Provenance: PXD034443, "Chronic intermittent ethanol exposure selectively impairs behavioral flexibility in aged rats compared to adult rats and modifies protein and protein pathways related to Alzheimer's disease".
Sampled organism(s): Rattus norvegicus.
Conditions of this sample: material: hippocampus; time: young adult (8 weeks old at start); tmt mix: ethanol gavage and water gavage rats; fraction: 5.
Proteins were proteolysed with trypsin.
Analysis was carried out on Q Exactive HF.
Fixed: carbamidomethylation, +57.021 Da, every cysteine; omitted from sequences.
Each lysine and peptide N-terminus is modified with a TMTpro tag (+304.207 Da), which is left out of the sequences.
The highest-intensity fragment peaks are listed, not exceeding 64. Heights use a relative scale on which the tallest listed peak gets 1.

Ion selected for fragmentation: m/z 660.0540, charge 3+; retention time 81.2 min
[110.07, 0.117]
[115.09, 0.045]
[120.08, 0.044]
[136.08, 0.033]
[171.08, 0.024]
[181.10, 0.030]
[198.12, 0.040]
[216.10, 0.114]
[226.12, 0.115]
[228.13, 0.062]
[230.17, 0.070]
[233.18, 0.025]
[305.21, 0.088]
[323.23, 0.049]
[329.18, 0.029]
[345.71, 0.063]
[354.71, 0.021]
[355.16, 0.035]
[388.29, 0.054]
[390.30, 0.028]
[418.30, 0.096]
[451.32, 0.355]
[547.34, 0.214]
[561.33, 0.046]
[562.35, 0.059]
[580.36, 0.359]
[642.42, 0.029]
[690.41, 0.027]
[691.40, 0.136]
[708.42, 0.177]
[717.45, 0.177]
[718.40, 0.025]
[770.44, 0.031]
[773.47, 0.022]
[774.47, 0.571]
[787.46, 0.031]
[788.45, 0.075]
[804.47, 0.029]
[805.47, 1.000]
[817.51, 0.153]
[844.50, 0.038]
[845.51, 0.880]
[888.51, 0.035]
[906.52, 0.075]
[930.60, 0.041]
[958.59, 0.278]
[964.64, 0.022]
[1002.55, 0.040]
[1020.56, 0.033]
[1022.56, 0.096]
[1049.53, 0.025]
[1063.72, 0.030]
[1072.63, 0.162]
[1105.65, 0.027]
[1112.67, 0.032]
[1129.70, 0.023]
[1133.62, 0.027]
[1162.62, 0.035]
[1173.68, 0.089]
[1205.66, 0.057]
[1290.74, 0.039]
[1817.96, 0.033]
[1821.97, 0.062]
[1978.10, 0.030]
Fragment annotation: 198.12: internal-PQ-CO; 216.10: internal-NT; 226.12: internal-PQ; 228.13: internal-LN; 305.21: intact tag; 329.18: internal-LNT; 345.71: y3-H2O++; 354.71: y3++; 355.16: internal-PQE; 390.30: a1+; 418.30: b1+; 451.32: y1+; 547.34: b2+; 562.35: y2-H2O+; 580.36: y2+; 642.42: b3-H2O+; 690.41: y3-H2O+; 691.40: y3-NH3+; 708.42: y3+; 717.45: b4+; 774.47: b5+; 787.46: y4-H2O+; 788.45: y4-NH3+; 805.47: y4+; 817.51: a6+; 845.51: b6+; 888.51: y5-H2O+; 906.52: y5+; 930.60: a7+; 958.59: b7+; 1002.55: y6-H2O+; 1020.56: y6+; 1072.63: b8+; 1173.68: b9+
Peptide: LELGGALNTPQEK
Match confidence: 0.99
Calculated mass: 1977.1392 Da
Error: +0.5 ppm
Intensity explained: 82%
Bond coverage: 11 of 12